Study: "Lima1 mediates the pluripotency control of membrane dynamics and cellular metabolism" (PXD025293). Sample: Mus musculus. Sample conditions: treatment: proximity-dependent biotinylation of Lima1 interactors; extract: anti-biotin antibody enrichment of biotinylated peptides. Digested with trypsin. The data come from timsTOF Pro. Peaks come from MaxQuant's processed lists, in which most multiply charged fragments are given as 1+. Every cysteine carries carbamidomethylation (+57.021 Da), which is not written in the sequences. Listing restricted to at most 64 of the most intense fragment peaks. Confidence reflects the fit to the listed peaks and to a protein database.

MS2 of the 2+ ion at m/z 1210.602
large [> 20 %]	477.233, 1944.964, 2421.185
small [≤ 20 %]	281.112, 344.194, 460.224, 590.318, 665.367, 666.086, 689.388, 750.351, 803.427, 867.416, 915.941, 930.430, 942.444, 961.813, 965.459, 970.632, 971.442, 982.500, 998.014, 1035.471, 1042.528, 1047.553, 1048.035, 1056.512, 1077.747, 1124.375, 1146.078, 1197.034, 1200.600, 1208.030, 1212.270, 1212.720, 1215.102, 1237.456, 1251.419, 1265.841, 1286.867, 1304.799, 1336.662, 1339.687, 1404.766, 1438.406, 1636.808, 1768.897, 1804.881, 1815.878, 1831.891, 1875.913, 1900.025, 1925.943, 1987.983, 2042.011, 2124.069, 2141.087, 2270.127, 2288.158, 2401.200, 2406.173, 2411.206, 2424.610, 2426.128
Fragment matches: y4 (477.23), y20-NH3 (2141.09), y5 (590.32), b17++ (915.94), int PVF (344.19), y2 (281.11), b18-H2O (1925.94), y7 (803.43), y18 (1987.98), b21-NH3 (2270.13), y19-NH3++ (1042.53), b7 (750.35), y6 (689.39)
First choice: FDGILGM[+15.9949]GYPHISVNNVLPVFD - fairly confident, 90%
Bond coverage: 7 of 21; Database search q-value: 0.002; Neutral mass: 2419.189 Da